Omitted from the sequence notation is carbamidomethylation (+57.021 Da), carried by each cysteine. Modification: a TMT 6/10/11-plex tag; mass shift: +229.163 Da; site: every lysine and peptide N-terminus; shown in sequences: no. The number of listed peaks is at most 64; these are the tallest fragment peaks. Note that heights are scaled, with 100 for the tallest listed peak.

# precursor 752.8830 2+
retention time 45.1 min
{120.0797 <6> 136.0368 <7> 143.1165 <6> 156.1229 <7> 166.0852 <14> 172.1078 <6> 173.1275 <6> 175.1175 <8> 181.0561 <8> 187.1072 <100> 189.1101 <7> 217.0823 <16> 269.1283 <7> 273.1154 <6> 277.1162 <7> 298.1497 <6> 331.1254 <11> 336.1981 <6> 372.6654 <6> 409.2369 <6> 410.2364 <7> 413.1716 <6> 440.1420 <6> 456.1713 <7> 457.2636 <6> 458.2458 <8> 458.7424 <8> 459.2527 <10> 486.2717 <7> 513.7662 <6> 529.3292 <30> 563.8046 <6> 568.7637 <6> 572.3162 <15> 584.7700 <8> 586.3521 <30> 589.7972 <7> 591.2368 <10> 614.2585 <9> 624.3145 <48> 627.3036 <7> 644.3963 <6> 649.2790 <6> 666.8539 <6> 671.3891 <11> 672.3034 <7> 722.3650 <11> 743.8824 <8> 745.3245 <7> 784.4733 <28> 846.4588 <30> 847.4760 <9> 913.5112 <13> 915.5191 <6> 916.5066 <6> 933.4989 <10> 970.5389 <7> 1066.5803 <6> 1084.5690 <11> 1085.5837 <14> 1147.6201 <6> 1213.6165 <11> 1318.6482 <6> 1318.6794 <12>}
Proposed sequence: WLGPYSENAAPA [toss-up]
Fragment ions: [(187.1072, "y2"), (331.1254, "internal SEN"), (529.3292, "b2"), (586.3521, "b3"), (591.2368, "internal PYSEN"), (743.8824, "precursor-18^2"), (846.4588, "b5"), (933.4989, "b6"), (1318.6482, "b10")]

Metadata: The study profiles the proteins of extracellular vesicles isolated from the culture medium of the microalga Haematococcus pluvialis at three growth stages (green vegetative motile, green nonmotile, red nonmotile cyst), grown under high light and sodium acetate stress. Two biological replicates per stage were TMT-labelled, pooled, and fractionated by HPLC before LC-MS/MS. Recorded for this sample: organism: Haematococcus pluvialis; material: extracellular vesicles from culture medium; treatment: high light (350 µmol/m2/s) and sodium acetate (45 mM) stress; extract: exosome protein extraction kit, tryptic peptides; method: TMT labelling, HPLC fractionation, LC-MS/MS. Digest: trypsin.